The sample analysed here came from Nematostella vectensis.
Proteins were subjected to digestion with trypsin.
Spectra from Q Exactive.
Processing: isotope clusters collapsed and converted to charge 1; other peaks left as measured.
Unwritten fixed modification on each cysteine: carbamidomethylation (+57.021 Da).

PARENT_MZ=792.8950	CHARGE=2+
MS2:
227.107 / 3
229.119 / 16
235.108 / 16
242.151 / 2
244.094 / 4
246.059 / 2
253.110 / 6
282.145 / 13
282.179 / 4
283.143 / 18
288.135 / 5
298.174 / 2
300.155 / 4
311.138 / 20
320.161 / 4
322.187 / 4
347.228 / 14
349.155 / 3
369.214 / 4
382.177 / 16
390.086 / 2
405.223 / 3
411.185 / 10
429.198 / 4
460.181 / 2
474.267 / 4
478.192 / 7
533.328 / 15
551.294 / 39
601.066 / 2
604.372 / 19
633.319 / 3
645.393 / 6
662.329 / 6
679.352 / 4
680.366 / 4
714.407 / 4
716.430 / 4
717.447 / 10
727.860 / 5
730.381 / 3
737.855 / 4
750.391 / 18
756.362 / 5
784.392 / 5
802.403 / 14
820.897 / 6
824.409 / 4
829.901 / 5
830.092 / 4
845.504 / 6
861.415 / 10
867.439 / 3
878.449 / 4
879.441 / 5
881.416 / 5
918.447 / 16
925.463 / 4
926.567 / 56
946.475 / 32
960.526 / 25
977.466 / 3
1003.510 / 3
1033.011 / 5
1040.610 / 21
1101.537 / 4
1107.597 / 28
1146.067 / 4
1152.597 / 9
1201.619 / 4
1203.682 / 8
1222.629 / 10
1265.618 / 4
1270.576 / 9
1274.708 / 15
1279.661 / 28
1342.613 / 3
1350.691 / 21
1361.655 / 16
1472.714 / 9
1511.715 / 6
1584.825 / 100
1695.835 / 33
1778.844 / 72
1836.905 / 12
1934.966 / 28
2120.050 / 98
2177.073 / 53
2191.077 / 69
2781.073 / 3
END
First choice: FSAGDFDQLASVSLK [confident]
Modified residues: none | Chemical formula: C71H109N17O24 | Theoretical neutral mass: 1583.7831 Da | Precursor mass error: -4.8 ppm | Share of listed intensity explained: 17% | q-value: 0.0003 | Protein: Peptidase M16 C-terminal domain-containing protein (NEMVEDRAFT_v1g246739, A7SQB7) | Protein positions: 658-672
Peak identities:
235.108	b2
288.135	b3-H2O
347.228	y3
460.181	b5-H2O
478.192	b5
533.328	y5
604.372	y6
717.447	y7
784.392	parent-NH3^2
845.504	y8
960.526	y9
1107.597	y10
1222.629	y11
1279.661	y12
1350.691	y13